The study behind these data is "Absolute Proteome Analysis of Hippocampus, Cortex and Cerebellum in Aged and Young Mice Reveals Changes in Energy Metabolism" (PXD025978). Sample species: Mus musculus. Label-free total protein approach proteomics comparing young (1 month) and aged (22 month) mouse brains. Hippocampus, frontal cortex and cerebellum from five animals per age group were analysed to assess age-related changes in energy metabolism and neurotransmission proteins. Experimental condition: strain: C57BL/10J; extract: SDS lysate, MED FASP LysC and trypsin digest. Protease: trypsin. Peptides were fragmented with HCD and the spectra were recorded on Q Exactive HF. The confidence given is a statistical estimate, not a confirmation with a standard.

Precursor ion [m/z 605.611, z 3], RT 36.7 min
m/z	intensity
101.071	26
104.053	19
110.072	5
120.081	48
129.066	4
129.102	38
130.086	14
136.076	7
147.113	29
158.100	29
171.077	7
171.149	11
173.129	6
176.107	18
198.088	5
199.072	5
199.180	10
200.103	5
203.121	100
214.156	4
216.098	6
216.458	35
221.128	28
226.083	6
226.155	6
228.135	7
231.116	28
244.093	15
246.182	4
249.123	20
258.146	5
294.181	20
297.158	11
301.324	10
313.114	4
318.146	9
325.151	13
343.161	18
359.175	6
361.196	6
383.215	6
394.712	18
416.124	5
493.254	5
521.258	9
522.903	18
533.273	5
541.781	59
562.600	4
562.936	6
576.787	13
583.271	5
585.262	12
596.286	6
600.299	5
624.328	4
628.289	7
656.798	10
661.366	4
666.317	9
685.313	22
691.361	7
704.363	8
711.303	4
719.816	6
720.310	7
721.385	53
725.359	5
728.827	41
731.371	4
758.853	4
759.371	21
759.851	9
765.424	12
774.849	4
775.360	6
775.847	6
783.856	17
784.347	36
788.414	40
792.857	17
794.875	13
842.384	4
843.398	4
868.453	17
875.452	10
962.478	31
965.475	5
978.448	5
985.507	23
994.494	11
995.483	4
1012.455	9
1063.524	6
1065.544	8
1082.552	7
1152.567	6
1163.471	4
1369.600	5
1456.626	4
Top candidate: MVQSGGCSANDSREVFK
Match confidence: secure, 99%
Chemical formula: C73H119N23O27S2
Share of listed intensity explained: 42%
Bonds covered: 12 of 16
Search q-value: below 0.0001
Source protein: Calcium-dependent secretion activator 1 (Cadps, Q80TJ1)
Protein positions: 194-210
Protein's organism: Mus musculus
Residues the ladder does not order: N10-D11, S12-V15
Marked peaks: 101.071 -> Imm-Q | 104.053 -> Imm-M | 120.081 -> Imm-F | 129.102 -> y1-H2O | 130.086 -> y1-NH3 | 147.113 -> y1 | 203.121 -> a2 | 231.116 -> b2 | 294.181 -> y2 | 359.175 -> b3 | 383.215 -> y6(2+) | 533.273 -> y9(2+) | 576.787 -> y10(2+) | 628.289 -> y11(2+) | 656.798 -> y12(2+) | 661.366 -> y5-NH3 | 685.313 -> y13(2+) | 719.816 -> y14-H2O(2+) | 720.310 -> y14-NH3(2+) | 728.827 -> y14(2+) | 765.424 -> y6 | 783.856 -> y15-H2O(2+) | 784.347 -> y15-NH3(2+) | 792.857 -> y15(2+) | 842.384 -> y16(2+) | 994.494 -> y8 | 1065.544 -> y9 | 1152.567 -> y10 | 1369.600 -> y13 | 1456.626 -> y14